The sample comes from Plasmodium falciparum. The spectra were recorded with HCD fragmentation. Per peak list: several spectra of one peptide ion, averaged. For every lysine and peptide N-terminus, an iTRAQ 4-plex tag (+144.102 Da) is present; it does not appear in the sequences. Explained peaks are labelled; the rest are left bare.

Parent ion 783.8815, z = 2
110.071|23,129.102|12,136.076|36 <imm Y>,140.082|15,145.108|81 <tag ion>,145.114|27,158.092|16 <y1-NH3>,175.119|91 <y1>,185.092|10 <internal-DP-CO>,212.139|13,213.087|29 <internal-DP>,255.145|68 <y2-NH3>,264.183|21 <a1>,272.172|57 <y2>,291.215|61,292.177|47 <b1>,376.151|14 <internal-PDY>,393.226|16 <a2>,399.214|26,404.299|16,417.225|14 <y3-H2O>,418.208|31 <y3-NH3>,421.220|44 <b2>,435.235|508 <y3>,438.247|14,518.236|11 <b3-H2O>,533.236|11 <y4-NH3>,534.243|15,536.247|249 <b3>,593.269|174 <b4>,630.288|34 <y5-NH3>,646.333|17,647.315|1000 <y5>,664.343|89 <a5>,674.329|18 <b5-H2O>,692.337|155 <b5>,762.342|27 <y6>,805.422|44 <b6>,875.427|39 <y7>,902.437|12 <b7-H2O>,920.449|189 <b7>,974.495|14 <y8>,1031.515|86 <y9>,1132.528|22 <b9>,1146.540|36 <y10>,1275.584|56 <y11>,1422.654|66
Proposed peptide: FEDGVLDPDYPR - 0.99
Chemical formula: C68[13C]3H103N16[15N]O23; Explained intensity: 92%; Cleavages seen: 10 of 11; Order not fixed by the main ion series: P8-D9